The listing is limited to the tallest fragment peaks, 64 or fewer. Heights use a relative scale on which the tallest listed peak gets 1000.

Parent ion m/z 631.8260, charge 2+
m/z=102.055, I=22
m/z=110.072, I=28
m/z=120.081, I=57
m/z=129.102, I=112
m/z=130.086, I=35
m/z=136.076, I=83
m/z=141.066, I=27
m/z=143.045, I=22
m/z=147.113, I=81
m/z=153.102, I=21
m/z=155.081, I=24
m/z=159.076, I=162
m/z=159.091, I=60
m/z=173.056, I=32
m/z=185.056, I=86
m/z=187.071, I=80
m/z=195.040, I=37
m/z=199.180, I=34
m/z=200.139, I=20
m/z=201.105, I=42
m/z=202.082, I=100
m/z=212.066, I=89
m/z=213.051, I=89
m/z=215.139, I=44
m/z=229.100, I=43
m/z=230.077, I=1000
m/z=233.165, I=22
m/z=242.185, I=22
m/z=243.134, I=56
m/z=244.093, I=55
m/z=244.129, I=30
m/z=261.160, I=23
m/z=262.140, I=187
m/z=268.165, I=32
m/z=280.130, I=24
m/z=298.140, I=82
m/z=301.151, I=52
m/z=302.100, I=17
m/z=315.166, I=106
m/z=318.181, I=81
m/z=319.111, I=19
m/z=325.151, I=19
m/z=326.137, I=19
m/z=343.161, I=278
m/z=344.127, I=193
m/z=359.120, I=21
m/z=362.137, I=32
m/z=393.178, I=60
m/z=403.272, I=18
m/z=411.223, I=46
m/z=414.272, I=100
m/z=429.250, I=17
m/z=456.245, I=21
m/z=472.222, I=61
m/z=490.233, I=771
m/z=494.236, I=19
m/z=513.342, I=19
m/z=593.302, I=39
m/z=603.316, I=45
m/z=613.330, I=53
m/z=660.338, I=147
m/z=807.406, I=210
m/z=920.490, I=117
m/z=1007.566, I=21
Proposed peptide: DNILFGLPMDK
Match confidence: 99%
Modified residues: none
Chemical formula: C57H91N13O17S
Share of listed intensity explained: 73%
Bonds covered: 9 of 10
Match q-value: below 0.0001
Stretches of unproven order: D1-N2
Peaks accounted for: 120.081: immonium F; 129.102: y1-H2O; 130.086: y1-NH3; 147.113: y1; 201.105: int. PM-CO; 202.082: a2; 212.066: b2-H2O; 213.051: b2-NH3; 229.100: int. PM; 230.077: b2; 233.165: int. LF-CO; 244.129: y2-H2O; 261.160: int. LF; 262.140: y2; 268.165: int. GLP; 315.166: a3; 318.181: int. LFG; 325.151: b3-H2O; 326.137: b3-NH3; 343.161: b3; 344.127: int. PMD; 393.178: y3; 456.245: b4; 472.222: y4-H2O; 490.233: y4; 603.316: b5; 660.338: b6; 807.406: y7; 920.490: y8

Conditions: Sample origin: Drosophila melanogaster. The peptides result from digestion with trypsin. Spectra were recorded on Q Exactive using HCD fragmentation.